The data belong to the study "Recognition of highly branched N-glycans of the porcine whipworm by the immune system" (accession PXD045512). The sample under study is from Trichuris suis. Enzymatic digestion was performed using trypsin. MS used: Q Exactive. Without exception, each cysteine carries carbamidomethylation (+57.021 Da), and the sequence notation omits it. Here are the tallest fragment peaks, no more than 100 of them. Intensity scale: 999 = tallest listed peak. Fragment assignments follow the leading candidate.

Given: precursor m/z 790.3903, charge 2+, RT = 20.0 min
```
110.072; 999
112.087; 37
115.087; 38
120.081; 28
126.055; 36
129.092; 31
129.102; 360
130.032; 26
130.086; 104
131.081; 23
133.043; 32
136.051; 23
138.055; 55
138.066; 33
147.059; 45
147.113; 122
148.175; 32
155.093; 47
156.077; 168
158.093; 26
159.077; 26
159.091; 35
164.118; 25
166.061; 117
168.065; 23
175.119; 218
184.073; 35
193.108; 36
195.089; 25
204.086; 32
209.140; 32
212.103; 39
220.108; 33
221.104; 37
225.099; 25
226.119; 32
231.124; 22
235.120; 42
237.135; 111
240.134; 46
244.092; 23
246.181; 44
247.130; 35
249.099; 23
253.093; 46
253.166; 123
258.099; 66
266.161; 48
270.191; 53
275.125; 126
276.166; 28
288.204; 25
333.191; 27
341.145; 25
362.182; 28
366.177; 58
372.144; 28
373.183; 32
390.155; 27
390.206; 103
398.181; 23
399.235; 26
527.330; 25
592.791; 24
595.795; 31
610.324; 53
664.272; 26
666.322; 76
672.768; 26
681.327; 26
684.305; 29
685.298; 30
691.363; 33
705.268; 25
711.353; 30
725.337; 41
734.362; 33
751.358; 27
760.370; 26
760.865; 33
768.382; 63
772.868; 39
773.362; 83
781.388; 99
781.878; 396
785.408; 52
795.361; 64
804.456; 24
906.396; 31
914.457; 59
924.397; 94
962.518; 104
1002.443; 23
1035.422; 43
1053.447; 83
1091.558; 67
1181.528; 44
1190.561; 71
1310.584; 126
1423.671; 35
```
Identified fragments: 175.119: y1 +R, 276.166: y2 +T, 390.206: y3 +N, 666.322: y5 +FE, 795.361: y6 +E, 398.181: y6++, 924.397: y7 +E, 1053.447: y8 +E, 1181.528: y9 +K, 1310.584: y10 +E, 270.191: b2 +IR, 399.235: b3 +E, 527.330: b4 +K, 785.408: b6 +EE, 914.457: b7 +E, 1190.561: b9 +FE, 595.795: b9++, 158.093: y1-NH3, 373.183: y3-NH3, 906.396: y7-H2O, 1035.422: y8-H2O, 725.337: y11-NH3++, 253.166: b2-NH3, 768.382: b6-NH3, 781.388: p-H2O++, 781.878: p-NH3++, 112.087: immonium R-NH3, 120.081: immonium F
Best match: IREKEEEFENTR (99%)
PTMs: none; Elemental formula: C66H106N20O25; Theoretical neutral mass: 1578.7638 Da; Share of listed intensity explained: 32%; Bonds covered: 9 of 11; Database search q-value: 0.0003; Protein: Myosin-3 (M513_03222, A0A085MX24); Residues: 1591-1602; Species: Trichuris suis; Observed mass: 1578.766 Da; Residues the ladder does not order: I1-R2, F8-E9